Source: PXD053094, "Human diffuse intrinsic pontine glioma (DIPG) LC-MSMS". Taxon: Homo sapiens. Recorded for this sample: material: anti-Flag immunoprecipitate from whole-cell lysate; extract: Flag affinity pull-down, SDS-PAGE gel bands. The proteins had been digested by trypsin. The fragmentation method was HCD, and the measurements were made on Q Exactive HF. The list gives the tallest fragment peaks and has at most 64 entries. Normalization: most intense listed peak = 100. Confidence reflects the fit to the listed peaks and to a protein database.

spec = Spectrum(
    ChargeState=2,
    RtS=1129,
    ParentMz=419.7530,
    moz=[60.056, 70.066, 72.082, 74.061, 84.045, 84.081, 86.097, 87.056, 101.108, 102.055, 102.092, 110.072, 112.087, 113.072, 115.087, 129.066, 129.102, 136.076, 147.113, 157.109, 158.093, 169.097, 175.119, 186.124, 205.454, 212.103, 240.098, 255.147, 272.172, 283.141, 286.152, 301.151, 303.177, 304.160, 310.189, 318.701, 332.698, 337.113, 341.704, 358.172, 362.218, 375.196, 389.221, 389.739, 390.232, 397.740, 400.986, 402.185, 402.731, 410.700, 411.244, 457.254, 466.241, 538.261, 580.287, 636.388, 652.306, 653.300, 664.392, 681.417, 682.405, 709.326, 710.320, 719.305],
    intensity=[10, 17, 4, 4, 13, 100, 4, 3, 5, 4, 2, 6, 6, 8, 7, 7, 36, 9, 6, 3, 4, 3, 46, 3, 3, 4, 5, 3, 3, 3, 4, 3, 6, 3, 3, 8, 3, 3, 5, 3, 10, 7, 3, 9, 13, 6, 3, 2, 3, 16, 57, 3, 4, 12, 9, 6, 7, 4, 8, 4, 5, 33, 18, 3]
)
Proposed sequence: RLSAHVR
How sure: very low, 35%
Alternatives: RIHTGVR (very low, 30%); other (very low, 35%)
Another sequence also explains some of the peaks.
Precursor neutral mass: 837.491 Da
Annotation, taking the likeliest candidate: 411.24 y3, 175.12 y1, 664.39 b6, 112.09 imm(R-NH3), 110.07 imm(H), 682.41 y6, 341.70 y6++, 86.10 imm(L/I), 72.08 imm(V), 158.09 y1-NH3, 157.11 y1-H2O, 332.70 b6++